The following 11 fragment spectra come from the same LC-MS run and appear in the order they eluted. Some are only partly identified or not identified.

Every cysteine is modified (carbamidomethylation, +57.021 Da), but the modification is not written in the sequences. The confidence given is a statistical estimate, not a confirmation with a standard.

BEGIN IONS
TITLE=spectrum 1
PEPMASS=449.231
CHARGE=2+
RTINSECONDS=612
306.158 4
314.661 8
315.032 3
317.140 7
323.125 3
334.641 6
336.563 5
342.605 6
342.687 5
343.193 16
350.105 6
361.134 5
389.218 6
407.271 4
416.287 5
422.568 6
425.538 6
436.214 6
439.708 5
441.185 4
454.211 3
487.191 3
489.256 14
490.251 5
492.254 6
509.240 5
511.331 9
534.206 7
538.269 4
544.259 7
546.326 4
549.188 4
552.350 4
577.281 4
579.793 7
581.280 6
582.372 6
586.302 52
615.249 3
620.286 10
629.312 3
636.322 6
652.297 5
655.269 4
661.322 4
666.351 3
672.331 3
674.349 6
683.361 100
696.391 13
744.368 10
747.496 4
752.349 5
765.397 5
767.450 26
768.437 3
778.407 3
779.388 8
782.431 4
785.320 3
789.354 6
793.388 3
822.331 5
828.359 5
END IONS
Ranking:
  DVPPPMNK, 65%
Annotation: 489.256 (y4), 586.302 (y5), 683.361 (y6), 765.397 (y7-NH3), 782.431 (y7)

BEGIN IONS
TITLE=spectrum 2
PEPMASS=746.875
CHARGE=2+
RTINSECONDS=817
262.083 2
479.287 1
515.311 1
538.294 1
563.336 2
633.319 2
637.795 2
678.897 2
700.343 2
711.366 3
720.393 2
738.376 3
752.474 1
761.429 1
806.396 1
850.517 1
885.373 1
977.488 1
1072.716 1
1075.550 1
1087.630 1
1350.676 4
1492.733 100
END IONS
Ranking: unknown

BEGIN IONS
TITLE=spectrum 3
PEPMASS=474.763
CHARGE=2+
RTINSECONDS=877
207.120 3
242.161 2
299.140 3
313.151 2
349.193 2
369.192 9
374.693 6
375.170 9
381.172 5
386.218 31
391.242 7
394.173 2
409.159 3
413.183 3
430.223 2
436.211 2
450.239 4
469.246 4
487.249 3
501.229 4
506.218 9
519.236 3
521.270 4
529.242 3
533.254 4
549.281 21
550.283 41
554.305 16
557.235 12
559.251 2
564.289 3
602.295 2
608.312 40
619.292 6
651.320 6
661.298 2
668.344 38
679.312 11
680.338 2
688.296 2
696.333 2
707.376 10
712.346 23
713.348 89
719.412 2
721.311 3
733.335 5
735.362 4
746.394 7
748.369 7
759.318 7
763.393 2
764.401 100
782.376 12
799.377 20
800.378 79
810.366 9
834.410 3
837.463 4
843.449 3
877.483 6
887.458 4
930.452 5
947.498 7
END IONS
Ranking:
  ALGVSATAMK, 98%
Annotation: 349.193 (y3), 375.170 (internal ATAM), 450.239 (y4), 521.270 (y5), 608.312 (y6), 707.376 (y7), 746.394 (y8-H2O), 764.401 (y8), 877.483 (y9)
Looks chimeric with: FSYYPNR [z=2] - 386.218 (y3), 549.281 (y4), 712.346 (y5), 799.377 (y6)

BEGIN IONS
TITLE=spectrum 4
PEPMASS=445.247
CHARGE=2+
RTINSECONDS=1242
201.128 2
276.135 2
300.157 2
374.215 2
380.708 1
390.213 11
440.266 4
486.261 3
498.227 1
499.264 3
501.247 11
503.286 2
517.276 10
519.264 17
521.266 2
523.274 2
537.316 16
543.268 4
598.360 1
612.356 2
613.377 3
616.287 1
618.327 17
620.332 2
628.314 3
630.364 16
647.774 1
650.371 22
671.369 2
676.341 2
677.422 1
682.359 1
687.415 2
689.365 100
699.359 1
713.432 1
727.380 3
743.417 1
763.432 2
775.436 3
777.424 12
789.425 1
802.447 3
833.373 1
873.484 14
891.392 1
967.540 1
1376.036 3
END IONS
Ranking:
  SLAVEWGK, 95%
Annotation: 300.157 (internal AVE), 390.213 (y3), 501.247 (y4-H2O), 519.264 (y4), 618.327 (y5), 689.365 (y6), 802.447 (y7)

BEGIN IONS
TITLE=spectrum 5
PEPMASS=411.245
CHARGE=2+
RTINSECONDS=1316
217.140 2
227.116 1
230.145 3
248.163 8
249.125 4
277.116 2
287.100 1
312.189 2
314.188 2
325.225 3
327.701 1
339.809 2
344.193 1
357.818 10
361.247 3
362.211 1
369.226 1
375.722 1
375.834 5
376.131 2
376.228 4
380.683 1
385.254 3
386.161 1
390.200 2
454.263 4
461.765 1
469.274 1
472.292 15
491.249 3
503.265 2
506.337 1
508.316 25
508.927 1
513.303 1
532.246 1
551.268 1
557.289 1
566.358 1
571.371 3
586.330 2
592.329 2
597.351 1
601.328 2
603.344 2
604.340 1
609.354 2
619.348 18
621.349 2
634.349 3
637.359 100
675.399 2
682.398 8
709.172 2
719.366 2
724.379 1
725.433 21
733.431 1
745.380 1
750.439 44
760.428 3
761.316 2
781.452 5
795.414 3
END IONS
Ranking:
  ALEFITK, 85%
Annotation: 248.163 (y2), 361.247 (y3), 362.211 (internal FIT), 375.722 (y6++), 491.249 (internal EFIT), 508.316 (y4), 619.348 (y5-H2O), 637.359 (y5), 750.439 (y6)

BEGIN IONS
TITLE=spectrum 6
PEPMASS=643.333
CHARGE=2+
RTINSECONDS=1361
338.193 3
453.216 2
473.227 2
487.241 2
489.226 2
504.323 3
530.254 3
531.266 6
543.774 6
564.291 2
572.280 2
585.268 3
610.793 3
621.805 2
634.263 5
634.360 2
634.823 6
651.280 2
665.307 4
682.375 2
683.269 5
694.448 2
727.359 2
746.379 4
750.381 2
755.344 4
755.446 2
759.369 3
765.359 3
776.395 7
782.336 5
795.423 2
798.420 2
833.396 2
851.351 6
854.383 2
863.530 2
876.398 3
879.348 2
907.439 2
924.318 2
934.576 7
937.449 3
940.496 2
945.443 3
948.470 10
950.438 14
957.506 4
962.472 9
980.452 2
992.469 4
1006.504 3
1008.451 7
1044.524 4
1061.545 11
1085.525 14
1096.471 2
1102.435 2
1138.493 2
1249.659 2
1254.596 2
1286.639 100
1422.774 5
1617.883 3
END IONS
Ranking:
  SLHDDDVPIFK, 75%
Annotation: 453.216 (b4), 504.323 (y4), 634.823 (p-NH3++), 683.269 (b6), 782.336 (b7), 948.470 (y8), 992.469 (b9), 1085.525 (y9)

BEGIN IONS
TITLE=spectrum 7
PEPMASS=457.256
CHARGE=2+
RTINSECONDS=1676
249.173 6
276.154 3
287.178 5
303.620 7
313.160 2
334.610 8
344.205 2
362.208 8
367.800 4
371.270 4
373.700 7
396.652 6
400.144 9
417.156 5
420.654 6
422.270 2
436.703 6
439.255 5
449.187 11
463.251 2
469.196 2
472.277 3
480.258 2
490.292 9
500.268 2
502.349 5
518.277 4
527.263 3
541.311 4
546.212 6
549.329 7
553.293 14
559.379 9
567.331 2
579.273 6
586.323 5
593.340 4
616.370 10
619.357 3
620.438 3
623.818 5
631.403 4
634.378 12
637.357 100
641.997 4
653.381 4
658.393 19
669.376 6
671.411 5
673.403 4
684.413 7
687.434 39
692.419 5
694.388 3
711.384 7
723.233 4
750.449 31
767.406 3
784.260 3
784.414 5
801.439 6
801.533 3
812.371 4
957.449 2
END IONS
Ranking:
  YLFTLEK, 80%
Annotation: 276.154 (y2), 362.208 (internal LFT), 472.277 (y4-H2O), 490.292 (y4), 619.357 (y5-H2O), 637.357 (y5), 750.449 (y6), 767.406 (b6)

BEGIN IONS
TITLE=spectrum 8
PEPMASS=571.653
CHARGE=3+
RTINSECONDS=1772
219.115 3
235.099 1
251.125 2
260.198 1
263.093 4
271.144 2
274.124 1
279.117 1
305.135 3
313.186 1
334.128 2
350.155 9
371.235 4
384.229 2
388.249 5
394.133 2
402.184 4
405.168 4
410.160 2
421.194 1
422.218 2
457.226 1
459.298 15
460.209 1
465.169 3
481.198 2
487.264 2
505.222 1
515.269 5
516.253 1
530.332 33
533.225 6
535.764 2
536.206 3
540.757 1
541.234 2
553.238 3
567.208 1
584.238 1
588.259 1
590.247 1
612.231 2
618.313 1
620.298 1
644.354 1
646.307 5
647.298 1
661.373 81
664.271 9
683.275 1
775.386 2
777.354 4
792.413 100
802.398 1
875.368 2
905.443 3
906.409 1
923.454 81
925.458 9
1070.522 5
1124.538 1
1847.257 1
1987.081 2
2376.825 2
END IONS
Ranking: no reliable match
Several fragments fit a peptide of similar m/z: AFMMMAAQIK [z=2] - 219.115 (b2), 260.198 (y2), 350.155 (b3), 530.332 (y5), 612.231 (b5), 661.373 (y6), 683.275 (b6), 792.413 (y7), 923.454 (y8), 1070.522 (y9)

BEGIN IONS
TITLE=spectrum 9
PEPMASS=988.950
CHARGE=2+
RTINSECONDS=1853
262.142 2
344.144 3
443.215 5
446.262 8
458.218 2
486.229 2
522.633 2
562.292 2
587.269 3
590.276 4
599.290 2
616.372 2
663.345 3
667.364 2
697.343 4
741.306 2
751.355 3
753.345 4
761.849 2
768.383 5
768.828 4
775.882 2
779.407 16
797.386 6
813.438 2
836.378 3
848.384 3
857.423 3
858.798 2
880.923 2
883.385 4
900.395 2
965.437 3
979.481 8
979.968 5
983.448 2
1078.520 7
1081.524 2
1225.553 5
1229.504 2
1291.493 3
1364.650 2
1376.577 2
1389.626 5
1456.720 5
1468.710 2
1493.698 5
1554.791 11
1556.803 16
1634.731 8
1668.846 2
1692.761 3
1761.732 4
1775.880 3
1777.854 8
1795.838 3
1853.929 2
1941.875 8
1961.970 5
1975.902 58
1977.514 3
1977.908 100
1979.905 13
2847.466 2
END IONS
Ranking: no reliable match

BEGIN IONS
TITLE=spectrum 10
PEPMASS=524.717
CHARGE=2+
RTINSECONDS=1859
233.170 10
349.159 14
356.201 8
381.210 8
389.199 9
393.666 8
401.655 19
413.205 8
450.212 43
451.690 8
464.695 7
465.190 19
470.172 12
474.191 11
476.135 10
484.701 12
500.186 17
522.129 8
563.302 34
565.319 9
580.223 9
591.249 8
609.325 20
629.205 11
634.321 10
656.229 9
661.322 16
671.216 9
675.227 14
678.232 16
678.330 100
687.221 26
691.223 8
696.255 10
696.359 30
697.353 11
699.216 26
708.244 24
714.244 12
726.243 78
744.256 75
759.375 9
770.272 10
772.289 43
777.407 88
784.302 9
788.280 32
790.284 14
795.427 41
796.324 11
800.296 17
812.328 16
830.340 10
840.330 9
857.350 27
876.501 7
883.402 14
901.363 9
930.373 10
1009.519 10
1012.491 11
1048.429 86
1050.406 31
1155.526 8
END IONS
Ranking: no peptide assigned

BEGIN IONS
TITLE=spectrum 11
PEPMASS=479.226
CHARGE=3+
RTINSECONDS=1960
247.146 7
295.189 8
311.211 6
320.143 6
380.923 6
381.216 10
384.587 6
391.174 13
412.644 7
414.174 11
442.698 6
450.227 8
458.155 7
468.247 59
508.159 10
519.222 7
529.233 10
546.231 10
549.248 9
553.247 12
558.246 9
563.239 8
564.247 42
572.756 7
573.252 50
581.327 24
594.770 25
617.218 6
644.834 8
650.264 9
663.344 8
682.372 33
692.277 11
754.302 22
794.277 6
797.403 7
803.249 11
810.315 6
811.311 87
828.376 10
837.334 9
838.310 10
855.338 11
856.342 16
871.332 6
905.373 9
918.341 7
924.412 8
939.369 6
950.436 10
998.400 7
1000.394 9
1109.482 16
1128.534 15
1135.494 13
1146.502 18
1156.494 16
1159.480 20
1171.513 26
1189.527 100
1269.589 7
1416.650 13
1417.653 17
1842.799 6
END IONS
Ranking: no reliable match

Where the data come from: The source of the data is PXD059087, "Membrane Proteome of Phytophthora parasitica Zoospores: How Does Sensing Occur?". Organism: Phytophthora nicotianae. Experimental condition: material: zoospore flagella membrane fraction; time: zoospore stage; medium: V8 liquid medium, then 2% water agar for 7 days, zoospores released in water; extract: membrane-enriched (Mem-PER), SDS-PAGE gel band in-gel tryptic digest. Enzymatic digestion was performed using trypsin. Instrument: timsTOF Pro.